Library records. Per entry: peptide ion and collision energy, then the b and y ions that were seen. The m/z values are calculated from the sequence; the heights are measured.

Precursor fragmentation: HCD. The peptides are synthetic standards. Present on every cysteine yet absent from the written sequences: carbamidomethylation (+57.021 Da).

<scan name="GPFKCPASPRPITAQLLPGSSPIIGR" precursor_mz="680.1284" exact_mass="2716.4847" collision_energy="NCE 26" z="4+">
<masses>155.081 278.184 423.202 430.245 442.253 494.262 498.795 536.949 555.361 574.643 590.276 642.393 654.848 705.372 729.425 740.890 786.447 804.919 848.465 861.461 883.500 918.003 996.584</masses>
<heights>200 100 100 200 5601 200 300 600 800 300 200 300 200 600 400 1200 900 6699 300 6899 10000 3601 200</heights>
<annotation>"b2" "y5^2+" "b8^2+" "b4" "y9^2+" "b14^3+" "y10^2+" "b15^3+" "y5" "b16^3+" "b5" "y6" "b12^2+" "b13^2+" "y7" "b14^2+" "y8" "b15^2+" "b25^3+" "b16^2+" "y9" "b17^2+" "y10"</annotation>
</scan>

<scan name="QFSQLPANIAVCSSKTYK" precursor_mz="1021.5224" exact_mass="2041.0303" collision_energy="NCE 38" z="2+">
<masses>147.113 276.134 310.176 363.166 411.224 491.225 539.319 604.309 626.351 713.383 873.413 972.482 1043.519 1156.603 1270.646 1438.736</masses>
<heights>2197 8569 1099 9009 3406 2087 2197 769 1978 3845 8130 5166 6372 1868 879 10000</heights>
<annotation>"y1" "b2" "y2" "b3" "y3" "b4" "y4" "b5" "y5" "y6" "y7" "y8" "y9" "y10" "y11" "y13"</annotation>
</scan>

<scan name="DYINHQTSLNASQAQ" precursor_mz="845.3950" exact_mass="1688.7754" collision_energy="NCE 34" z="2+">
<masses>147.076 218.114 279.098 346.172 392.182 433.204 480.215 504.241 506.225 536.757 593.778 618.284 629.297 643.283 672.813 771.342 772.360 872.390 959.422 1072.506 1186.549 1257.586 1298.608 1344.618 1472.676 1543.714</masses>
<heights>10000 9600 2900 900 800 900 300 400 600 400 900 200 2800 3601 200 5200 1400 3501 3101 2600 3401 2200 200 1000 700 300</heights>
<annotation>"y1" "y2" "b2" "y3" "b3" "y4" "b8^2+" "y5" "b4" "b9^2+" "b10^2+" "y6" "b11^2+" "b5" "b12^2+" "b6" "b14^2+" "b7" "b8" "b9" "b10" "b11" "y12" "b12" "b13" "b14"</annotation>
</scan>

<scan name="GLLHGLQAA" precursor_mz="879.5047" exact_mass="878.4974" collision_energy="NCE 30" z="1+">
<masses>171.113 284.197 289.151 421.256 459.256 478.277 591.361 596.315 709.399 719.420 790.457</masses>
<heights>400 500 400 8701 300 8301 10000 8901 2000 8999 5601</heights>
<annotation>"b2" "b3" "y3" "b4" "y5" "b5" "b6" "y6" "y7" "b7" "b8"</annotation>
</scan>

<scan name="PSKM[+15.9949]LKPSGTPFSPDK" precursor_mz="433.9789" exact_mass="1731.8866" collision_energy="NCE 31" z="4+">
<masses>147.113 157.097 180.100 185.092 223.616 262.140 313.187 345.676 348.523 351.204 359.193 380.874 399.731 425.231 443.247 446.225 460.222 471.758 522.281 570.808 573.307 593.293 644.342 690.346 701.401 798.454 848.415 935.447</masses>
<heights>3264 2842 842 2842 526 2527 1158 6528 211 632 9160 526 316 526 421 10000 421 1790 9263 842 3789 5366 421 3789 421 211 105 105</heights>
<annotation>"y1" "b3^2+" "y3^2+" "b2" "y4^2+" "y2" "b3" "y6^2+" "b10^3+" "b6^2+" "y3" "b11^3+" "b7^2+" "y12^3+" "b8^2+" "y4" "b4" "b9^2+" "b10^2+" "b11^2+" "b5" "y5" "b12^2+" "y6" "b6" "b7" "y8" "y9"</annotation>
</scan>

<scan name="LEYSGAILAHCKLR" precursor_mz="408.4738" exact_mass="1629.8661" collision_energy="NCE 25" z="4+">
<masses>175.119 243.134 288.203 299.841 337.536 357.197 392.716 406.197 409.233 416.298 449.258 463.587 505.800 541.319 550.251 569.829 576.329 613.345 621.288 713.388 734.372 784.425</masses>
<heights>300 900 100 800 700 2900 4600 300 300 200 10000 300 3701 800 700 1801 1100 2400 1500 600 200 500</heights>
<annotation>"y1" "b2" "y2" "y7^3+" "y8^3+" "y5^2+" "y6^2+" "b3" "y11^3+" "y3" "y7^2+" "y12^3+" "y8^2+" "y9^2+" "b5" "y10^2+" "y4" "y11^2+" "b6" "y5" "b7" "y6"</annotation>
</scan>

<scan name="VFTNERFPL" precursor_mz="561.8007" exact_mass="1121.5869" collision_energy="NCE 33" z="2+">
<masses>247.144 348.192 532.324 661.367 775.410 876.457 1023.526</masses>
<heights>1801 300 3601 2100 3799 10000 1600</heights>
<annotation>"b2" "b3" "y4" "y5" "y6" "y7" "y8"</annotation>
</scan>

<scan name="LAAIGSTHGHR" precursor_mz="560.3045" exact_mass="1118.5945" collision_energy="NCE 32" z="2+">
<masses>175.119 185.128 256.166 369.199 376.183 432.725 468.244 503.762 607.306 694.338 751.359 864.443 935.481</masses>
<heights>1400 5200 5400 1200 2900 4299 4399 3601 2000 2600 10000 1899 2100</heights>
<annotation>"y1" "b2" "b3" "y3" "y7^2+" "y8^2+" "y9^2+" "y10^2+" "y5" "y6" "y7" "y8" "y9"</annotation>
</scan>

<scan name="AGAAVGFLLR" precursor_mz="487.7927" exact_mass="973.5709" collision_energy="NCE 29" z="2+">
<masses>129.066 175.119 200.103 271.140 288.203 352.726 370.208 401.287 548.355 605.377 704.445 775.482 846.520 903.541</masses>
<heights>1000 600 3601 3101 300 200 400 500 1000 10000 4900 2300 500 400</heights>
<annotation>"b2" "y1" "b3" "b4" "y2" "y6^2+" "b5" "y3" "y4" "y5" "y6" "y7" "y8" "y9"</annotation>
</scan>

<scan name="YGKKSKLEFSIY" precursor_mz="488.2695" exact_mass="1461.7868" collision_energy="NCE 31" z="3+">
<masses>182.081 221.092 295.165 349.187 403.250 467.771 477.282 541.306 564.314 584.822 641.364 692.409 805.493 934.536 1081.604 1168.636</masses>
<heights>10000 400 200 400 300 600 400 900 300 5298 1600 300 400 700 400 500</heights>
<annotation>"y1" "b2" "y2" "b3" "b7^2+" "b8^2+" "b4" "b9^2+" "b5" "b10^2+" "b11^2+" "b6" "b7" "b8" "b9" "b10"</annotation>
</scan>

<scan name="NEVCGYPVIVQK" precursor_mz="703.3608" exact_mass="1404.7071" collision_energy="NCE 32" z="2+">
<masses>147.113 244.093 275.171 342.226 343.161 374.240 487.324 532.284 683.445 723.277 846.508 903.530 1063.560 1162.629</masses>
<heights>700 10000 1600 300 4299 2700 2500 200 7500 200 1100 4399 6602 2500</heights>
<annotation>"y1" "b2" "y2" "y6^2+" "b3" "y3" "y4" "y9^2+" "y6" "b6" "y7" "y8" "y9" "y10"</annotation>
</scan>